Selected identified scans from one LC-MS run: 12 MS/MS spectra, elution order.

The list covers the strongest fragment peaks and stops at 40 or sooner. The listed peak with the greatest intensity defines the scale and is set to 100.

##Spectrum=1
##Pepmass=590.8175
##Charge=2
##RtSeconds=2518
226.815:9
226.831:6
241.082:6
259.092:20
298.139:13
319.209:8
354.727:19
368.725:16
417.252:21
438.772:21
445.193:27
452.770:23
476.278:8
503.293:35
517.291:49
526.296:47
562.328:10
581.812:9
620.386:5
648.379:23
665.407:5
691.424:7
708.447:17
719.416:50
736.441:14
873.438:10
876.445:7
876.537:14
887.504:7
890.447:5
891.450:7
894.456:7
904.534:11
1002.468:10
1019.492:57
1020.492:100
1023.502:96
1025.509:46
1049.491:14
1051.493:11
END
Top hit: [+304.2071]-RGFAPAEE
Probability correct: 0.98
Molecular formula: C46[13C]7H82N12[15N]2O16 | Share of listed intensity explained: 37%
Annotation:
259.092: y2-H2O
298.139: int PAE
368.725: b4++
417.252: b5++
445.193: y4
452.770: b6++
517.291: b7++
581.812: precursor-H2O++
648.379: b3-NH3
665.407: b3
708.447: a4
719.416: b4-NH3
736.441: b4
876.537: a6
887.504: b6-NH3
904.534: b6

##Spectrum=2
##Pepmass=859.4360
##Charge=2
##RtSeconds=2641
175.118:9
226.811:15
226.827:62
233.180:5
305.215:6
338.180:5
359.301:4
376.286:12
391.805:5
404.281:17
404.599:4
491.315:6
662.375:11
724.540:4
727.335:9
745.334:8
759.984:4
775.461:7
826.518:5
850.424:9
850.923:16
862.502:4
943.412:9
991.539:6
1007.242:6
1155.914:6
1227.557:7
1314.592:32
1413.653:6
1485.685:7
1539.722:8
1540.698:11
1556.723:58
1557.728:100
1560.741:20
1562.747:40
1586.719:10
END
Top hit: [+304.2071]-VSGNISESTNSYR
Probability correct: 0.99
Molecular formula: C65[13C]7H117N19[15N]2O27 | Share of listed intensity explained: 30%
Annotation:
175.118: y1
305.215: cleaved tag
338.180: y2
376.286: a1
404.281: b1
491.315: b2
662.375: b4
727.335: y6
775.461: b5
850.424: precursor-H2O++
850.923: precursor-NH3++
862.502: b6
943.412: y8
991.539: b7
1227.557: y11
1314.592: y12

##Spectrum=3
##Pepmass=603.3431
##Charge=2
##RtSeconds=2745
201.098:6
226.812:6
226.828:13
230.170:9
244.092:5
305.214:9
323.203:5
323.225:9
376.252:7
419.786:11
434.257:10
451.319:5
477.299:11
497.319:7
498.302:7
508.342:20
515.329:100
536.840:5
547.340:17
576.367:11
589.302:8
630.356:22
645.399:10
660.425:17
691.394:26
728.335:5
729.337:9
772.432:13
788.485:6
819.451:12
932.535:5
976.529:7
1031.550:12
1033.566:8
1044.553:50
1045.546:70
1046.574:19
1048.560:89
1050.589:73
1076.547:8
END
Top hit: [+304.2071]-ELLQQDR
Probability correct: 0.90
Molecular formula: C45[13C]7H89N13[15N]2O17 | Share of listed intensity explained: 10%
Annotation:
305.214: cleaved tag
434.257: b1
547.340: b2
660.425: b3
772.432: y6
788.485: b4

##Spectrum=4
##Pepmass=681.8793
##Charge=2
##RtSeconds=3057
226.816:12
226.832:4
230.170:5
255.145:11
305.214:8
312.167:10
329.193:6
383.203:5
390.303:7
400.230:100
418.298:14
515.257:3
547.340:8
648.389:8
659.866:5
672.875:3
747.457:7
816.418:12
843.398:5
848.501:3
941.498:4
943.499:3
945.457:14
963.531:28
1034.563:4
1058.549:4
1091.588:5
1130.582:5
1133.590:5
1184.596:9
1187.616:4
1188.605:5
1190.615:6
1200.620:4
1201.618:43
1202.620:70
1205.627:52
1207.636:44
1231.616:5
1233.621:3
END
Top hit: [+304.2071]-IETVTDAGPR
Probability correct: 0.99
Molecular formula: C52[13C]7H100N14[15N]2O20 | Share of listed intensity explained: 46%
Annotation:
255.145: y2-NH3
305.214: cleaved tag
312.167: y3-NH3
329.193: y3
383.203: y4-NH3
390.303: a1
400.230: y4
418.298: b1
515.257: y5
547.340: b2
648.389: b3
672.875: precursor-H2O++
747.457: b4
816.418: y8
848.501: b5
945.457: y9
963.531: b6
1034.563: b7
1091.588: b8

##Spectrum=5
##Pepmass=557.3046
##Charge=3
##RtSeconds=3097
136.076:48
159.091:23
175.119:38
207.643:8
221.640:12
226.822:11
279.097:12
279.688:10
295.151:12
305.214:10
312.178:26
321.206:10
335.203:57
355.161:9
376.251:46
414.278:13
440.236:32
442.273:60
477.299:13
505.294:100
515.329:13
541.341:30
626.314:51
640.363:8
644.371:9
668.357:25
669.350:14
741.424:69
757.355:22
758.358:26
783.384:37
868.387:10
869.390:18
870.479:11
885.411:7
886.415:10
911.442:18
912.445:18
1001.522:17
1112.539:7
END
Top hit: [+304.2071]-HVQMEPEQVLR
Probability correct: 0.99
Molecular formula: C66[13C]7H121N19[15N]2O21S | Share of listed intensity explained: 34%
Annotation:
175.119: y1
221.640: b1++
305.214: cleaved tag
335.203: b3++
355.161: int PEQ
414.278: a1
442.273: b1
515.329: y4
541.341: b2
644.371: y5
741.424: y6
1112.539: y9-NH3
Likely interfering peptide: [+304.2071]-AEYDQMWQHR (3+, m/z 556.60): y2 312.178, y3 440.236, b2 505.294, y4 626.314, b3 668.357, y5 757.355, b4 783.384, y6 885.411, b5 911.442

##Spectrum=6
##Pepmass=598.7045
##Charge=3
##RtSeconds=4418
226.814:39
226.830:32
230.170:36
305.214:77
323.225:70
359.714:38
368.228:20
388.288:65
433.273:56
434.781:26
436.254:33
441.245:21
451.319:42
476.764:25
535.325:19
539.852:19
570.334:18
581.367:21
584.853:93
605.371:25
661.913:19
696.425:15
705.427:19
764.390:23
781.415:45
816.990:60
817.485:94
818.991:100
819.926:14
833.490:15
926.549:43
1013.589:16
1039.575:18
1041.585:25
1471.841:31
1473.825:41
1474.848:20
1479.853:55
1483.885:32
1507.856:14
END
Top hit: [+304.2071]-MK[+304.2071]PLMISPIR
Probability correct: 0.90
Molecular formula: C69[13C]14H146N16[15N]4O18S2 | Share of listed intensity explained: 20%
Annotation:
305.214: cleaved tag
368.228: y3-NH3
434.781: b2++
436.254: b1
539.852: b4++
605.371: b5++
661.913: b6++
696.425: b7-H2O++
705.427: b7++
926.549: y8

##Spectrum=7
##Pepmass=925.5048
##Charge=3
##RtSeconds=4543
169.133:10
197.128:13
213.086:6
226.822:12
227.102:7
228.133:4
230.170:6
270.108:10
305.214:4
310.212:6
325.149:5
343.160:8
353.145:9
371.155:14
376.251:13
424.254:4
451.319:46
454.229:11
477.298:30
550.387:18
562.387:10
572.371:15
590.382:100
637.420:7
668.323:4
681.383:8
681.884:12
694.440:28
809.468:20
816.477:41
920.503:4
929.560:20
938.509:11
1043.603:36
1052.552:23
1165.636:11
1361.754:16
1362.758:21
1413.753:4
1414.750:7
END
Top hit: [+304.2071]-ATIPEINPDGTPVLNEDGSVK[+304.2071]
Probability correct: 0.99
Molecular formula: C109[13C]14H202N26[15N]4O41 | Share of listed intensity explained: 94%
Annotation:
169.133: int PV-CO
197.128: int PV
213.086: int PD
227.102: int PE
228.133: int IN
270.108: int PDG
305.214: cleaved tag
310.212: y3-H2O++
371.155: int PDGT
376.251: b1
424.254: int PVLN
451.319: y1
454.229: int PEIN
477.298: b2
550.387: y2
562.387: a3
572.371: b3-H2O
590.382: b3
637.420: y3
668.323: int PVLNED
681.383: y10++
681.884: y10++ isotope
694.440: y4
809.468: y5
816.477: b5
920.503: y6-H2O
929.560: b6
938.509: y6
1043.603: b7
1052.552: y7
1165.636: y8
1361.754: y10
1362.758: y10 isotope
1413.753: b11
1414.750: b11 isotope

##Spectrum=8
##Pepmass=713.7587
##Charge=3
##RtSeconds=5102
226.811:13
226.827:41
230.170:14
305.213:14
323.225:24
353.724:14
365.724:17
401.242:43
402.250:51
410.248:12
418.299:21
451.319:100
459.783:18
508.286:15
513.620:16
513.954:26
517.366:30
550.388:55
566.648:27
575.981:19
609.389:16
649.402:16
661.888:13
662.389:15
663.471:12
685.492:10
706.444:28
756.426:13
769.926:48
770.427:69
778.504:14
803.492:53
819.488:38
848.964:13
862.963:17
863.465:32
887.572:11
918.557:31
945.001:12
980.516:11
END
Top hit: [+304.2071]-IATASAVLASFPPGTK[+304.2071]
Probability correct: 0.90
Molecular formula: C86[13C]14H165N19[15N]4O27 | Share of listed intensity explained: 35%
Annotation:
305.213: cleaved tag
353.724: y4++
402.250: y5++
418.299: b1
451.319: y1
609.389: y3
706.444: y4
803.492: y5
819.488: b6
918.557: b7

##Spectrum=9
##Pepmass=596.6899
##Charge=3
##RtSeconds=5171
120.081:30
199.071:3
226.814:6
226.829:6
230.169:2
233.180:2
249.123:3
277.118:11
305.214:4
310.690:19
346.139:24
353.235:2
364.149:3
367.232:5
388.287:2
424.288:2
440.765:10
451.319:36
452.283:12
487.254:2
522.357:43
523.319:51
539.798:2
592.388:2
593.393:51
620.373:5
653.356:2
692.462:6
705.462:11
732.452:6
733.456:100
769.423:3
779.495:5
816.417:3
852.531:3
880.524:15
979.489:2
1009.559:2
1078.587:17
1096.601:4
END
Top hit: [+304.2071]-FAPIFESVAAK[+304.2071]
Probability correct: 0.99
Molecular formula: C73[13C]14H136N14[15N]4O21 | Share of listed intensity explained: 85%
Annotation:
120.081: imm F
249.123: int FE-CO
277.118: int FE
305.214: cleaved tag
346.139: int FES-H2O
364.149: int FES
424.288: a1
451.319: y1
452.283: b1
487.254: int PIFE
522.357: y2
523.319: b2
593.393: y3
620.373: b3
692.462: y4
705.462: a4
733.456: b4
779.495: y5
852.531: a5
880.524: b5
1009.559: b6
1078.587: b7-H2O
1096.601: b7

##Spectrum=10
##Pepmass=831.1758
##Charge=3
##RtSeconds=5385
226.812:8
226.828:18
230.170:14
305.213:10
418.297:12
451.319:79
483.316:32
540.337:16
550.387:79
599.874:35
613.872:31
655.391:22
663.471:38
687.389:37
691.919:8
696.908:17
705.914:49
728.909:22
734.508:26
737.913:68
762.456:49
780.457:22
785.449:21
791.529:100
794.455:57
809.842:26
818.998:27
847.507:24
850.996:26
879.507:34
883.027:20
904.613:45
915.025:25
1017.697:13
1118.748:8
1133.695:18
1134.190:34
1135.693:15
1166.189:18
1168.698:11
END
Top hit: [+304.2071]-LK[+304.2071]DNFM[+15.9949]TLLGAIVK[+304.2071]
Probability correct: 0.99
Molecular formula: C96[13C]21H198N20[15N]6O29S | Share of listed intensity explained: 66%
Annotation:
305.213: cleaved tag
418.297: b1
451.319: y1
483.316: b3++
540.337: b4++
550.387: y2
613.872: b5++
663.471: y3
687.389: b6++
728.909: b7-H2O++
734.508: y4
737.913: b7++
785.449: b8-H2O++
791.529: y5
794.455: b8++
809.842: precursor-CH4SO+++
850.996: b9++
879.507: b10++
904.613: y6
915.025: b11++
1017.697: y7
1118.748: y8

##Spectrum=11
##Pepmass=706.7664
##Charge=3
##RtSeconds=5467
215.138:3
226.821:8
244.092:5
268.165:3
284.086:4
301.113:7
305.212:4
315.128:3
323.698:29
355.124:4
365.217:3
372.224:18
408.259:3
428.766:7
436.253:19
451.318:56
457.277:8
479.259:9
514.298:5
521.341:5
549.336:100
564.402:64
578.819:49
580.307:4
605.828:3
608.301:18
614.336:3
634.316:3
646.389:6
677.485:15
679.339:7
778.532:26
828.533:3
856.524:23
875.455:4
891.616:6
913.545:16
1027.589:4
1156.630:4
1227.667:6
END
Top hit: [+304.2071]-MLPPLGNEAITLLK[+304.2071]
Probability correct: 0.99
Molecular formula: C85[13C]14H170N18[15N]4O25S | Share of listed intensity explained: 72%
Annotation:
215.138: int IT
244.092: int NE
268.165: int PLG
301.113: int GNE
305.212: cleaved tag
315.128: int NEA
365.217: int PPLG
408.259: a1
436.253: b1
451.318: y1
479.259: int PPLGN
521.341: a2
549.336: b2
564.402: y2
608.301: int PPLGNE
646.389: b3
677.485: y3
778.532: y4
828.533: a5
856.524: b5
891.616: y5
913.545: b6
1027.589: b7
1156.630: b8
1227.667: b9

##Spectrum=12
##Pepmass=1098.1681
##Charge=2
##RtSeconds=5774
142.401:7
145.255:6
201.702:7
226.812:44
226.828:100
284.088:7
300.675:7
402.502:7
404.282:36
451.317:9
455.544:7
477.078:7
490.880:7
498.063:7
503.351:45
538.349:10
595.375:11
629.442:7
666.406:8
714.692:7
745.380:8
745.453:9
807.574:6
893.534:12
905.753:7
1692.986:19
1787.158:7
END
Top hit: [+304.2071]-VVPLETFIVNLAGSK[+304.2071]
Probability correct: 0.99
Molecular formula: C90[13C]14H173N19[15N]4O27 | Share of listed intensity explained: 37%
Annotation:
404.282: b1
451.317: y1
503.351: b2
538.349: y2
595.375: y3
666.406: y4
893.534: y6
1692.986: y13

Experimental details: The sample analysed here came from Bdellovibrio bacteriovorus HD100. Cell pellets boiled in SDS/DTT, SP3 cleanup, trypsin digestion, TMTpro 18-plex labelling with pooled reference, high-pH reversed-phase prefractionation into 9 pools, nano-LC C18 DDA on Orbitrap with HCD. Conditions of this sample: strain: HD100 and K-12 MG1655; material: cell pellet; genotype: wild type; medium: Ca/HEPES buffer. Digestion enzyme: trypsin. Instrument of acquisition: Orbitrap Fusion Lumos.